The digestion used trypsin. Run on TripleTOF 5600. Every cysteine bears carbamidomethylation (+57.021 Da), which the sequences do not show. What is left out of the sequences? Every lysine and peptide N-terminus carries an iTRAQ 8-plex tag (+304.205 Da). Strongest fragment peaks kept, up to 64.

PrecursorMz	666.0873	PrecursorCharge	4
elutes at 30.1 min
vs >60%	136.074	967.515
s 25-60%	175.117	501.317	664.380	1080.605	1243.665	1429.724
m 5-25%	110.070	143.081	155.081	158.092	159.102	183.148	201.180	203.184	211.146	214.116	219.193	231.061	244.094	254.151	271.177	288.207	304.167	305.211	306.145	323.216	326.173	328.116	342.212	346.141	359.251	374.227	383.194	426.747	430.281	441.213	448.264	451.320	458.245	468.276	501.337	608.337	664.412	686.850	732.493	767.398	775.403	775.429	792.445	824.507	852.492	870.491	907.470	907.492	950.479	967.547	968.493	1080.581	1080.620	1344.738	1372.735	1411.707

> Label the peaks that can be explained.
175.12 y1 +R, 288.21 y2 +I, 430.28 y4 +AA, 501.32 y5 +A, 664.38 y6 +Y, 792.45 y7 +Q, 907.47 y8 +D, 468.28 b1 +Y, 852.49 b4 +RVE, 426.75 b4(2+), 967.52 b5 +N[Deamidated], 1080.61 b6 +L, 1243.67 b7 +Y, 686.85 b8(2+) +E, 1429.72 b9 +G, 158.09 y1-NH3, 271.18 y2-NH3, 342.21 y3-NH3, 775.40 y7-NH3, 950.48 b5-NH3, 1411.71 b9-H2O, 143.08 int AA, 155.08 int GP, 211.15 int PL, 231.06 int DD, 244.09 int DQ, 306.15 int YAA, 326.17 int PLD, 383.19 int GPLD, 136.07 Imm-Y, 305.21 whole tag

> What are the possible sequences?
1. YRVEN[Deamidated]LYEGPLDDQYAAAIR 99%

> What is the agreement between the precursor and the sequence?
The calculated value is m/z 666.0920, and the resulting error is -7.1 ppm.